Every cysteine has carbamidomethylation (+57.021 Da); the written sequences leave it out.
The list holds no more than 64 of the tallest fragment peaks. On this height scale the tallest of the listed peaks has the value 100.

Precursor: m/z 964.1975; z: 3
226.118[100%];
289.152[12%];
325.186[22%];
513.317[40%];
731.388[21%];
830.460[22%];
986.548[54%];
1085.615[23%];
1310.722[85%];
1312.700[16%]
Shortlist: {"GVPLWGTMIALAVDGVPQVGVVSMPALGR": "60%"}
Measured neutral mass: 2889.571 Da
Marked peaks:
m/z 226.118: internal-PQ
m/z 1310.722: y13+
m/z 986.548: y10+
m/z 513.317: y5+
m/z 1085.615: y11+
m/z 325.186: internal-VPQ
m/z 830.460: y8+
m/z 731.388: y7+

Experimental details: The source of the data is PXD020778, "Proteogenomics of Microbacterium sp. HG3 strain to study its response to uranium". Sample organism: Microbacterium sp. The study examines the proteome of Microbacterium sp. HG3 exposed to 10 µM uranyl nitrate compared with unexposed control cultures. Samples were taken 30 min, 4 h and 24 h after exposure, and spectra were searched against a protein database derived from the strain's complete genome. Experimental condition: strain: HG3. Digestion enzyme: trypsin. Instrument for these spectra: Q Exactive HF.